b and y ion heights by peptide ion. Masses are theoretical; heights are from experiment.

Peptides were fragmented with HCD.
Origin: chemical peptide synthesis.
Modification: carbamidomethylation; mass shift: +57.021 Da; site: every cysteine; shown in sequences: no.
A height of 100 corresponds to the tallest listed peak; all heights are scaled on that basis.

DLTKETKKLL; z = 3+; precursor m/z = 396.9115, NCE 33
  132.102		46 "y1+"
  187.144		5 "y3++"
  229.118		25 "b2+"
  245.186		21 "y2+"
  251.192		1 "y4++"
  301.715		32 "y5++"
  330.166		5 "b3+"
  366.237		2 "y6++"
  373.281		24 "y3+"
  430.284		35 "y7++"
  472.774		6 "b8++"
  480.808		100 "y8++"
  501.376		9 "y4+"
  529.316		7 "b9++"
  537.350		7 "y9++"
  587.304		6 "b5+"
  602.424		10 "y5+"
  688.351		1 "b6+"
  731.466		20 "y6+"
  816.446		1 "b7+"
  859.561		2 "y7+"

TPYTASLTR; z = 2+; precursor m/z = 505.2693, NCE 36
  175.119		9 "y1+"
  199.108		29 "b2+"
  276.167		2 "y2+"
  362.171		16 "b3+"
  389.251		6 "y3+"
  454.745		11 "y8++"
  463.219		4 "b4+"
  476.283		26 "y4+"
  547.320		49 "y5+"
  648.367		100 "y6+"
  811.431		73 "y7+"
  908.484		9 "y8+"

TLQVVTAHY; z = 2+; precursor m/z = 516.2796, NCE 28
  182.081		10 "y1+"
  215.139		55 "b2+"
  295.650		8 "y5++"
  319.140		34 "y2+"
  343.198		35 "b3+"
  390.177		16 "y3+"
  409.214		26 "y7++"
  425.743		2 "b8++"
  442.266		12 "b4+"
  465.756		3 "y8++"
  491.225		47 "y4+"
  541.334		2 "b5+"
  590.293		65 "y5+"
  689.362		81 "y6+"
  817.420		100 "y7+"
  930.504		2 "y8+"

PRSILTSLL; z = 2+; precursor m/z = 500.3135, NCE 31
  132.102		37 "y1+"
  245.186		24 "y2+"
  254.161		4 "b2+"
  334.708		4 "b6++"
  341.193		3 "b3+"
  378.224		7 "b7++"
  454.277		11 "b4+"
  567.361		20 "b5+"
  668.409		19 "b6+"
  755.441		100 "b7+"
  868.525		41 "b8+"

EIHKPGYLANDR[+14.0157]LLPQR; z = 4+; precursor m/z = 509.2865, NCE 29
  175.119		5 "y1+"
  243.134		3 "b2+"
  380.193		3 "b3+"
  398.761		10 "y6++"
  400.230		6 "y3+"
  403.907		1 "y10+++"
  456.275		2 "y7++"
  505.277		100 "b9++"
  509.619		9 "y13+++"
  513.296		15 "y8++"
  548.815		56 "y9++"
  552.318		20 "y14+++"
  598.004		22 "y15+++"
  605.357		36 "y10++"
  626.398		1 "y5+"
  686.888		7 "y11++"
  715.399		10 "y12++"
  763.926		61 "y13++"
  827.973		1 "y14++"

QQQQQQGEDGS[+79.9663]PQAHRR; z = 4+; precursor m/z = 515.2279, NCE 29
  175.119		19 "y1+"
  257.124		84 "b2+"
  382.717		100 "y6++"
  385.183		60 "b3+"
  466.217		9 "y7++"
  494.727		39 "y8++"
  513.242		45 "b4+"
  552.241		36 "y9++"
  641.300		23 "b5+"
  645.273		79 "y11++"
  709.302		11 "y12++"

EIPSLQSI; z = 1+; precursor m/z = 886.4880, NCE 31
  132.102		6 "y1+"
  243.134		9 "b2+"
  340.187		3 "b3+"
  347.193		18 "y3+"
  427.219		10 "b4+"
  460.277		4 "y4+"
  540.303		4 "b5+"
  644.361		100 "y6+"
  668.361		5 "b6+"

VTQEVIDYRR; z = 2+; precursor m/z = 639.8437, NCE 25
  175.119		32 "y1+"
  201.123		6 "b2+"
  329.182		4 "b3+"
  331.220		2 "y2+"
  361.701		1 "y5++"
  411.235		19 "y6++"
  458.225		30 "b4+"
  475.756		3 "y7++"
  494.283		100 "y3+"
  539.786		28 "y8++"
  557.293		30 "b5+"
  590.309		29 "y9++"
  609.310		19 "y4+"
  670.377		11 "b6+"
  722.394		10 "y5+"
  785.404		27 "b7+"
  821.463		7 "y6+"
  950.505		4 "y7+"
  1078.564		3 "y8+"
  1104.568		16 "b9+"

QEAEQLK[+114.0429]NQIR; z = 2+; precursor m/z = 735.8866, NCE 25
  175.119		32 "y1+"
  258.108		34 "b2+"
  288.203		18 "y2+"
  329.146		29 "b3+"
  416.262		17 "y3+"
  458.188		20 "b4+"
  507.296		14 "y7++"
  530.305		84 "y4+"
  571.817		10 "y8++"
  586.247		10 "b5+"
  607.336		33 "y9++"
  671.857		8 "y10++"
  699.331		15 "b6+"
  772.442		100 "y5+"
  885.526		70 "y6+"
  941.469		13 "b7+"
  1013.585		52 "y7+"
  1055.512		4 "b8+"
  1142.628		31 "y8+"
  1183.570		3 "b9+"
  1213.665		49 "y9+"
  1296.654		6 "b10+"

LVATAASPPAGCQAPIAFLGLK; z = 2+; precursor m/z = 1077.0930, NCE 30
  147.113		4 "y1+"
  213.160		8 "b2+"
  260.197		3 "y2+"
  284.197		5 "b3+"
  317.218		10 "y3+"
  385.245		4 "b4+"
  430.302		7 "y4+"
  456.282		5 "b5+"
  527.319		4 "b6+"
  577.371		6 "y5+"
  614.351		4 "b7+"
  648.408		6 "y6+"
  721.895		8 "y14++"
  770.421		100 "y15++"
  813.937		5 "y16++"
  858.545		22 "y8+"
  929.582		7 "y9+"
  1057.641		2 "y10+"
  1217.671		1 "y11+"
  1274.693		7 "y12+"
  1345.730		3 "y13+"
  1442.782		13 "y14+"
  1539.835		47 "y15+"
  1626.867		8 "y16+"
  1697.904		2 "y17+"